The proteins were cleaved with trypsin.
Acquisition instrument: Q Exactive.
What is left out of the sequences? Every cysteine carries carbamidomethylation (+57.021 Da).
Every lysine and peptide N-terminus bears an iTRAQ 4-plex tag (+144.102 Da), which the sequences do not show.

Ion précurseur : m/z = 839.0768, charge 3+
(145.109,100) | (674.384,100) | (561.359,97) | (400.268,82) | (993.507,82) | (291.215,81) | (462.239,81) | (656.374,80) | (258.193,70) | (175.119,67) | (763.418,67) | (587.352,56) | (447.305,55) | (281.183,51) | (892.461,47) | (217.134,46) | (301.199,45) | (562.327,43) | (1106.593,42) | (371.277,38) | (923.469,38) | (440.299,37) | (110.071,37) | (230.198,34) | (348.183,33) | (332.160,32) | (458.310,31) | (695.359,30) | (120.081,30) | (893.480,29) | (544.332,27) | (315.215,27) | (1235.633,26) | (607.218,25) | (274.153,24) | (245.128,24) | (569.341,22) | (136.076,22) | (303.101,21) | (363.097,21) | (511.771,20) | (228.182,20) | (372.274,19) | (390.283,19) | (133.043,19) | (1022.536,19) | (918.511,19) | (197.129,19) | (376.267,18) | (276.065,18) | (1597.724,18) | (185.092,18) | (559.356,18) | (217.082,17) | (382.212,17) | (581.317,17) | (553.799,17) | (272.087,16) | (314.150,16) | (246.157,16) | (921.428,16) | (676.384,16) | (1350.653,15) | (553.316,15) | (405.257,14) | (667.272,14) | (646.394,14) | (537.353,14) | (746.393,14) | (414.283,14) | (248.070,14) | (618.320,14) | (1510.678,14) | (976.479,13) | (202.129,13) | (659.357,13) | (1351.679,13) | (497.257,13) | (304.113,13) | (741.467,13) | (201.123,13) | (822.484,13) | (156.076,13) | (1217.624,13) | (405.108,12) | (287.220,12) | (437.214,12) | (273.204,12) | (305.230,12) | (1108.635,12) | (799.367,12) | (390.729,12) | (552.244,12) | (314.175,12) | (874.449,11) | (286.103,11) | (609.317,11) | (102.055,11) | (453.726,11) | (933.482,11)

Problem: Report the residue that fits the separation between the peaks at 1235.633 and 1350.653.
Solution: The interval measures 115.020 and matches aspartate (D), residue mass 115.027.

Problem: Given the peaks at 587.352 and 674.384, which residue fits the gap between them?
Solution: Here the gap is 87.032, a match for serine (S) with its residue mass of 87.032.

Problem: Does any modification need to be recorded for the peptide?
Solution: None to report.

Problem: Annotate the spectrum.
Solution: 175.119 y1 | 561.359 y3 | 281.183 y3(2+) | 676.384 y4 | 763.418 y5 | 382.212 y5(2+) | 892.461 y6 | 993.507 y7 | 497.257 y7(2+) | 1106.593 y8 | 553.799 y8(2+) | 1235.633 y9 | 618.320 y9(2+) | 1350.653 y10 | 1597.724 y12 | 799.367 y12(2+) | 921.428 y14(2+) | 258.193 b1 | 371.277 b2 | 458.310 b3 | 587.352 b4 | 674.384 b5 | 918.511 b7 | 544.332 y3-17 | 659.357 y4-17 | 746.393 y5-17 | 874.449 y6-18 | 976.479 y7-17 | 1217.624 y9-18 | 609.317 y9-18(2+) | 440.299 b3-18 | 569.341 b4-18 | 656.374 b5-18 | 230.198 a1 | 559.356 a4 | 185.092 internal SP | 201.123 internal LS | 217.082 internal SE | 217.134 internal PF-28 | 245.128 internal PF | 248.070 internal SC | 276.065 internal CD | 286.103 internal SES-18 | 304.113 internal SES | 314.150 internal SPF-18 | 332.160 internal SPF | 363.097 internal SCD | 405.108 internal CDE | 607.218 internal PFSCD | 102.055 immonium E | 120.081 immonium F | 133.043 immonium C(cam) | 145.109 whole tag

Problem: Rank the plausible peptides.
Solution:
  LLSESPFSCDELTESDNKR | 0.99

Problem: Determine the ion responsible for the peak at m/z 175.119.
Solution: m/z 175.119 is labelled y1, which refers to the last residue (R), charge 1+.

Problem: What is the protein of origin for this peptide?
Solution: A-kinase anchor protein 4 (Akap4, Q60662), residues 638 to 656.

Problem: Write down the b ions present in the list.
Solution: b1, b2, b3, b4, b5 and b7.

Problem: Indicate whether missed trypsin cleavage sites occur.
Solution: 1 missed, following K18.